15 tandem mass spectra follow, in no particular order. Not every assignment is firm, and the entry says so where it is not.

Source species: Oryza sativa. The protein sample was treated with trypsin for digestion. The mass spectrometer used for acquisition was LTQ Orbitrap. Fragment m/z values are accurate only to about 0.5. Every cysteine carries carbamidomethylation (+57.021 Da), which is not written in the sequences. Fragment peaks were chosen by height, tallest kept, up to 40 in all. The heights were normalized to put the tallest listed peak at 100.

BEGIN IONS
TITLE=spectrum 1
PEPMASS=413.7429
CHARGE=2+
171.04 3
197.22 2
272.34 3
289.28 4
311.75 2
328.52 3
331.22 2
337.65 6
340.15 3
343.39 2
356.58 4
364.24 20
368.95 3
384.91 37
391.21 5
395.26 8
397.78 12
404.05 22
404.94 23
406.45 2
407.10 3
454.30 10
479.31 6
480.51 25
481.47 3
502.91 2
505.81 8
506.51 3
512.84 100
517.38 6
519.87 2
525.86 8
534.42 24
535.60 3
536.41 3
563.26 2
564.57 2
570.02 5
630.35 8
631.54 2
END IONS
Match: not identified

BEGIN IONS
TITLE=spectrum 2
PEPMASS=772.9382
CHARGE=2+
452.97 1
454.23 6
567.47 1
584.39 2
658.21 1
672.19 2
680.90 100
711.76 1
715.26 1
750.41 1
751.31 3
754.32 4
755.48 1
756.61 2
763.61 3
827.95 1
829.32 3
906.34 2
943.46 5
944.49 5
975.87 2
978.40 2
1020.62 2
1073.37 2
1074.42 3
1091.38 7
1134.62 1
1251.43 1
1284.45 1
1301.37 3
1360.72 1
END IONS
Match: ALPENNEPILPLPK
Reliability: 99%
Explained intensity: 70% | Order not shown by the fragments: A1-L2, P3-L10, P11-K14
Assignments: 454.23 [y4], 680.90 [y12 2+], 751.31 [b7-NH3], 1074.42 [b10-NH3], 1091.38 [b10]

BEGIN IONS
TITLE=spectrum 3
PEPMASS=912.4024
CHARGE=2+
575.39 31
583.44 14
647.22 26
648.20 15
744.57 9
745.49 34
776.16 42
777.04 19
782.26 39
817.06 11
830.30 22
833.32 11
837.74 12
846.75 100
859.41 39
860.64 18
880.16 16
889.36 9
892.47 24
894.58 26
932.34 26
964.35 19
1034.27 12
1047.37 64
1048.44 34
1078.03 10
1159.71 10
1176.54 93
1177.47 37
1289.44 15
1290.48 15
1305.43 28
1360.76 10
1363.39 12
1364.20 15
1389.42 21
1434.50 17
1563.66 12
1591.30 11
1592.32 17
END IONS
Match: VGDYPERDPFEEEEI
Reliability: 99%
Explained intensity: 41% | Order not shown by the fragments: V1-Y4, P5-R7, P9-F10
Assignments: 782.26 [b13 2+], 817.06 [b7], 846.75 [b14 2+], 892.47 [y7], 932.34 [b8], 1176.54 [b10], 1177.47 [b10 M+1], 1305.43 [b11], 1389.42 [y11], 1434.50 [b12], 1563.66 [b13]

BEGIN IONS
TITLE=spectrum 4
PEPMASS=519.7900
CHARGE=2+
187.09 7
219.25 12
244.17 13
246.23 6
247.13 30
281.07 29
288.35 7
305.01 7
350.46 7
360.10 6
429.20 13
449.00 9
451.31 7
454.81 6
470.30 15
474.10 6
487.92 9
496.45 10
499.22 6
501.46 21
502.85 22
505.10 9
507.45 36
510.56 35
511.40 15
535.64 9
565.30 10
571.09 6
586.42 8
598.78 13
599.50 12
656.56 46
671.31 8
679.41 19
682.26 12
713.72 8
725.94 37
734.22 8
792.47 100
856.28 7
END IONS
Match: VFLNNYIR
Reliability: 95%
Explained intensity: 40% | Order not shown by the fragments: I7-R8
Assignments: 219.25 [a2], 247.13 [b2], 288.35 [y2], 360.10 [b3], 451.31 [y3], 470.30 [y7 2+], 474.10 [b4], 510.56 [precursor-H2O 2+], 565.30 [y4], 679.41 [y5], 734.22 [b6-NH3], 792.47 [y6]

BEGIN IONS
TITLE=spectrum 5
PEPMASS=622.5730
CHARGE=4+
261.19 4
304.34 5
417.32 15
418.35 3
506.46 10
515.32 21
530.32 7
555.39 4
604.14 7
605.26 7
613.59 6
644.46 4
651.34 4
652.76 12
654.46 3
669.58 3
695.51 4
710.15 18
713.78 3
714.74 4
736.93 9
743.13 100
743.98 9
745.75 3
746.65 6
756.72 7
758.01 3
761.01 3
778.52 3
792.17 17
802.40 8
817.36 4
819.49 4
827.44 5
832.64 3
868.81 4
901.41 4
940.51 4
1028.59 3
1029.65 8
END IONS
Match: none found

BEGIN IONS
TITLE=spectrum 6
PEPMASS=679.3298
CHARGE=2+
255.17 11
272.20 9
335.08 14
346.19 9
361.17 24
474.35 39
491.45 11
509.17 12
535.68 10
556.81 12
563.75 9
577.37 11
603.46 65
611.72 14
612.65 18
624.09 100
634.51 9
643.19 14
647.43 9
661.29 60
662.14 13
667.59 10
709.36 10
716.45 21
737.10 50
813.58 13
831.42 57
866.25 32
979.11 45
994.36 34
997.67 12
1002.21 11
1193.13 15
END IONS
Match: unassigned

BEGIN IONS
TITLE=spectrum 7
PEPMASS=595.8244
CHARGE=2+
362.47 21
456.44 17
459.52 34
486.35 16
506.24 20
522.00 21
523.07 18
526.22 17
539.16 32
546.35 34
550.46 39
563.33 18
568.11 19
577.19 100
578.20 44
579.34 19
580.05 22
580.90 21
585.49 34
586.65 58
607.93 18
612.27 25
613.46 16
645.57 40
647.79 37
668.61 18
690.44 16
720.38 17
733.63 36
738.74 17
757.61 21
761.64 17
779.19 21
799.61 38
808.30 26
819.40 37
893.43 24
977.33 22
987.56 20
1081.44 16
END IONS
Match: GVILYGEPGTGK
Reliability: 55%
Assignments: 362.47 [y4], 459.52 [y5], 546.35 [b5], 585.49 [b6-H2O], 586.65 [precursor-H2O 2+], 645.57 [y7], 808.30 [y8], 987.56 [b10]

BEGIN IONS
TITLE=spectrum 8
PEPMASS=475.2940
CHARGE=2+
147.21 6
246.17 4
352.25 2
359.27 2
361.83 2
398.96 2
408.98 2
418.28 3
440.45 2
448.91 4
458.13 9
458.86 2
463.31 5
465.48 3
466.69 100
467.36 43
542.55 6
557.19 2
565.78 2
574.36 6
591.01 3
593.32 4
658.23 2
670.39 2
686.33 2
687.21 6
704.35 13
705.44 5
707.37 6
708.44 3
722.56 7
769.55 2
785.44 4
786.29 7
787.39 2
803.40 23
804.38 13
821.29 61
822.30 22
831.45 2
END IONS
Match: KNNSFLVK
Reliability: 80%
Assignments: 147.21 [y1], 246.17 [y2], 359.27 [y3], 466.69 [precursor-H2O 2+], 574.36 [b5-NH3], 593.32 [y5], 686.33 [b6-H2O], 687.21 [b6-NH3], 704.35 [b6], 705.44 [b6 M+1], 707.37 [y6], 708.44 [y6 M+1], 785.44 [b7-H2O], 786.29 [b7-NH3], 787.39 [b7-NH3 M+1], 803.40 [b7], 821.29 [y7], 822.30 [y7 M+1]

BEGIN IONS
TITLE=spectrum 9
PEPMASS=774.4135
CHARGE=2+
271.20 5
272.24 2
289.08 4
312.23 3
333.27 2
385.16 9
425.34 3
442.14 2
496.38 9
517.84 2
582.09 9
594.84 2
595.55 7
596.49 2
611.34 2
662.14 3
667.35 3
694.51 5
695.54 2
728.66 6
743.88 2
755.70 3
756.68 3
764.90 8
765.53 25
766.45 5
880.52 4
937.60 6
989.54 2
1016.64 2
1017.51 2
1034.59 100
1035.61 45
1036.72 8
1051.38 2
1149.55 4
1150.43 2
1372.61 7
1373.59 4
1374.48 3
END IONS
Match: none found

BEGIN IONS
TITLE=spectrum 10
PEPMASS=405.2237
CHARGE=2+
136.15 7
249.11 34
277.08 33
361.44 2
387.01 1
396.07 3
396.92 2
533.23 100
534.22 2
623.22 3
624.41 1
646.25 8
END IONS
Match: YLGDTLK
Reliability: 75%
Assignments: 249.11 [a2], 277.08 [b2], 396.07 [precursor-H2O 2+], 533.23 [y5], 534.22 [y5 M+1], 646.25 [y6]

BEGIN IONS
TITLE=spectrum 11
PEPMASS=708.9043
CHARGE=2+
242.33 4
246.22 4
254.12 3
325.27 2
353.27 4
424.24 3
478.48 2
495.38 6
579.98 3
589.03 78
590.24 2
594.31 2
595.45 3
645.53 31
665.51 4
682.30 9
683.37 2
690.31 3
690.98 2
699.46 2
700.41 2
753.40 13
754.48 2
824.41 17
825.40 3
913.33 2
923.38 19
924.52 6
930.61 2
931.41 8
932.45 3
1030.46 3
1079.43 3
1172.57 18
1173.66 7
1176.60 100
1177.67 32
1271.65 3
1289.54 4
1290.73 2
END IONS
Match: no peptide assigned

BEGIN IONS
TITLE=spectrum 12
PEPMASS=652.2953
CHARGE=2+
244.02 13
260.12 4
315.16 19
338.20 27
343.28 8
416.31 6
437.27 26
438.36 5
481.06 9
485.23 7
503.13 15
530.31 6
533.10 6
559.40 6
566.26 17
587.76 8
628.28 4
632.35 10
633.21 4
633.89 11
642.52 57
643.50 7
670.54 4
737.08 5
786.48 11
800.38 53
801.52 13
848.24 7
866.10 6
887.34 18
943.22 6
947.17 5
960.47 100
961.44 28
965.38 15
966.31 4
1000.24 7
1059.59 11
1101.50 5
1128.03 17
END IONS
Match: unassigned

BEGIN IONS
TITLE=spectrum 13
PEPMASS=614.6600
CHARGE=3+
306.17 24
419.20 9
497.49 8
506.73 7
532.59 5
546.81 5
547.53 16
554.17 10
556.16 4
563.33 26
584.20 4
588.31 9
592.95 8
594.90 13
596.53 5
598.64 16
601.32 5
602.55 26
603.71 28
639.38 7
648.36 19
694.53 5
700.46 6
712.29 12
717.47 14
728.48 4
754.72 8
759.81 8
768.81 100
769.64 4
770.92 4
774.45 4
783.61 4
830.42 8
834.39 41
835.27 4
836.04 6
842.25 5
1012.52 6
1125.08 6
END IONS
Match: GTTDCLGHVALVAQLMR
Reliability: 95%
Explained intensity: 68% | Species: Oryza sativa | Order not shown by the fragments: G1-H8, V9-A10, V12-A13
Assignments: 306.17 [y2], 419.20 [y3], 506.73 [b10 2+], 547.53 [y4], 554.17 [b11-H2O 2+], 563.33 [b11 2+], 601.32 [y5-NH3], 603.71 [b12-H2O 2+], 639.38 [b13-H2O 2+], 648.36 [b6 or b13 2+], 700.46 [y6-NH3], 712.29 [b14 2+], 717.47 [y6], 768.81 [b15 2+], 830.42 [y7], 834.39 [b16 2+], 842.25 [b8], 1012.52 [b10]

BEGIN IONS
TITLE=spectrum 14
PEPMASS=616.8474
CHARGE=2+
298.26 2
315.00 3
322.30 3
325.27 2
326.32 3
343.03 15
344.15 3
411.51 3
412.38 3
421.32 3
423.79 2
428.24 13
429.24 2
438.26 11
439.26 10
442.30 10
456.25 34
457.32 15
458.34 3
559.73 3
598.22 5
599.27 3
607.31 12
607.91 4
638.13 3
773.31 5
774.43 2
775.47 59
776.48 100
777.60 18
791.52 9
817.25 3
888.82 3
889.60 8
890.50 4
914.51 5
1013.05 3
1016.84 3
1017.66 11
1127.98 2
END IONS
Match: TAGLVPVLYVNS
Reliability: 85%
Explained intensity: 11% | Order not shown by the fragments: T1-L4, P6-Y9, V10-S12
Assignments: 325.27 [b4-H2O], 343.03 [b4], 442.30 [b5], 607.91 [precursor-H2O 2+], 791.52 [y7], 914.51 [b9]

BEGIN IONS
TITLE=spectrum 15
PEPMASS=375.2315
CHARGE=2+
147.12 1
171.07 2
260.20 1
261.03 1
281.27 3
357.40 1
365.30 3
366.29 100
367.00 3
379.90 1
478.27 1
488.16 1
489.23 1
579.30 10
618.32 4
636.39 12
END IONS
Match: IGTLFAK
Reliability: 95%
Explained intensity: 94% | Order not shown by the fragments: T3-L4, F5-A6
Assignments: 147.12 [y1], 171.07 [b2], 281.27 [y5-H2O 2+], 365.30 [y3], 366.29 [precursor-H2O 2+], 367.00 [precursor-NH3 2+], 579.30 [y5], 618.32 [y6-H2O], 636.39 [y6]